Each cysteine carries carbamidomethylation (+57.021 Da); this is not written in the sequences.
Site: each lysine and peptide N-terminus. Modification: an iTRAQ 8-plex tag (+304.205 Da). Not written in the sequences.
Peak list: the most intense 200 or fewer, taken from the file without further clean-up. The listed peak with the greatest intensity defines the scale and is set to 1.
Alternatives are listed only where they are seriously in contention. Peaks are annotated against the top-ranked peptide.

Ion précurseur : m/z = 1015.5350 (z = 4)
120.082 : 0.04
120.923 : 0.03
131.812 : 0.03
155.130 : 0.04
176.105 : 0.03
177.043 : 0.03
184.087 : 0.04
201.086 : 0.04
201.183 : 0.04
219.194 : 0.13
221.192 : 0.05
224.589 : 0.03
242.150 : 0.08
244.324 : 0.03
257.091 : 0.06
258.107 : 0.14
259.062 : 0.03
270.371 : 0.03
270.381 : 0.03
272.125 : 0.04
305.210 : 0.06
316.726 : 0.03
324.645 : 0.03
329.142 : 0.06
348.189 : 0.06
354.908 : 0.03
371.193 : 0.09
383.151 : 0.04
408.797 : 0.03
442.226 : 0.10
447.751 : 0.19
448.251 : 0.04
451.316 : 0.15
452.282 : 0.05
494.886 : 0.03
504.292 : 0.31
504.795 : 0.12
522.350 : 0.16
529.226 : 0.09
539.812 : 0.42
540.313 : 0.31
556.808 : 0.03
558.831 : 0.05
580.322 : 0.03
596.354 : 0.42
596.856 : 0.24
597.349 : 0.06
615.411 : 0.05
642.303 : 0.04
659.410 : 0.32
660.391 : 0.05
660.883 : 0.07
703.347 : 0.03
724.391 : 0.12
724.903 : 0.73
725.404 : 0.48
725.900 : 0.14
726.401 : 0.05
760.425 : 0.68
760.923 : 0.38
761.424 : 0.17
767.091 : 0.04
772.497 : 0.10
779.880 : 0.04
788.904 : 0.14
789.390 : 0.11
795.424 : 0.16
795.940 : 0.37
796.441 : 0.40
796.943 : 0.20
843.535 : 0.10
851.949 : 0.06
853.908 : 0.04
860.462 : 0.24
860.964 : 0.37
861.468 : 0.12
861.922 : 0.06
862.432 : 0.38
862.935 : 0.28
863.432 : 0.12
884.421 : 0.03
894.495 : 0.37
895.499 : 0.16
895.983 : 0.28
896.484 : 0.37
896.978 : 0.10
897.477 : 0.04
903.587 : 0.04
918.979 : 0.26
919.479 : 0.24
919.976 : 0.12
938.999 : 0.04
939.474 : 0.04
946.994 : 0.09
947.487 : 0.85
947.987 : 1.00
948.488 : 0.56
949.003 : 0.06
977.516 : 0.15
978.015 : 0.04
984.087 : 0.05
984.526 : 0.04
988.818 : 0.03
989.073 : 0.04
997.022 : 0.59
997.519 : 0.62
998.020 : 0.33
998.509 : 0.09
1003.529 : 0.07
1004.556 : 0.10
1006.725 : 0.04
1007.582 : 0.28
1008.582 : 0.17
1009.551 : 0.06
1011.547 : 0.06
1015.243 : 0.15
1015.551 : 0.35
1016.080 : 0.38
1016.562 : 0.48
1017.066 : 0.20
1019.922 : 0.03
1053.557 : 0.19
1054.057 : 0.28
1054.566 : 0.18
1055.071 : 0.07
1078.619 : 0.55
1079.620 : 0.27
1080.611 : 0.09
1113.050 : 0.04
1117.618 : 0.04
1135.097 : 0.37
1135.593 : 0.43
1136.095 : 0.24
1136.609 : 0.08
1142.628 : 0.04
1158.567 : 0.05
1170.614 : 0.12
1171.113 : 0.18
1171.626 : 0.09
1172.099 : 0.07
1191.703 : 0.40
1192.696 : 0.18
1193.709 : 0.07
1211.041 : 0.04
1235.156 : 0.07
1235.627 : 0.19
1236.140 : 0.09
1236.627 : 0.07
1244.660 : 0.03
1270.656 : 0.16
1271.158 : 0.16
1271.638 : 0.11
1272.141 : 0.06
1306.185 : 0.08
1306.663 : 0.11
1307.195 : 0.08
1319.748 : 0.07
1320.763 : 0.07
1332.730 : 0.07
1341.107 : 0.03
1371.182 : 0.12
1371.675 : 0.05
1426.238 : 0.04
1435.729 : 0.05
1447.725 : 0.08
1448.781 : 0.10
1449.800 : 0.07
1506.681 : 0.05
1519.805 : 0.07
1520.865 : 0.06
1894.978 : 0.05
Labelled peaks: 451.316 [y1], 522.350 [y2], 659.410 [y3], 772.497 [y4], 843.535 [y5], 558.831 [y7²⁺], 1332.730 [y9], 1447.725 [y10], 788.904 [y11²⁺], 862.432 [y12²⁺], 918.979 [y13²⁺], 947.487 [y14²⁺], 997.022 [y15²⁺], 1053.557 [y16²⁺], 1135.097 [y17²⁺], 1170.614 [y18²⁺], 1235.156 [y19²⁺], 1270.656 [y20²⁺], 1306.185 [y21²⁺], 452.282 [b1], 724.391 [b4], 795.424 [b5], 894.495 [b6], 1007.582 [b7], 1078.619 [b8], 1191.703 [b9], 1319.748 [b10], 1448.781 [b11], 779.880 [y11-H2O²⁺], 853.908 [y12-NH3²⁺], 201.086 [int. EA], 242.150 [int. LQ], 258.107 [int. QE], 272.125 [int. EAA], 348.189 [int. AYL], 371.193 [int. LQE], 442.226 [int. ALQE], 305.210 [cleaved tag], 862.935 [y12²⁺ 13C], 863.432 [y12²⁺ 13C2], 895.499 [b6 13C], 919.479 [y13²⁺ 13C], 919.976 [y13²⁺ 13C2], 947.987 [y14²⁺ 13C], 948.488 [y14²⁺ 13C2], 997.519 [y15²⁺ 13C], 998.020 [y15²⁺ 13C2], 1008.582 [b7 13C], 1054.057 [y16²⁺ 13C], 1054.566 [y16²⁺ 13C2], 1055.071 [y16²⁺ 13C3], 1079.620 [b8 13C], 1135.593 [y17²⁺ 13C], 1136.095 [y17²⁺ 13C2], 1171.113 [y18²⁺ 13C], 1192.696 [b9 13C], 1193.709 [b9 13C2], 1271.158 [y20²⁺ 13C], 1320.763 [b10 13C]
Best match: FQGSAVLALQEAAEAYLVGLFEDTN[+0.9840]LCAIHAK - 95%
PTMs: deamidation on N25
Matched intensity: 49%
Cleavages seen: 27 of 31
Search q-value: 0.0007
From protein: Histone H3 (PTTT1_LOCUS54004, A0A8J9SK57)
Residues: 85-116
Organism: Phaeodactylum tricornutum
Stretches of unproven order: Q2-S4, T24-N25, L26-C27

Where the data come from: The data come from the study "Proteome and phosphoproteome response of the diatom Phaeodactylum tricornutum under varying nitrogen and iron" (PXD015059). This one is from Phaeodactylum tricornutum. Digestion enzyme: trypsin. Spectra from LTQ Orbitrap Velos.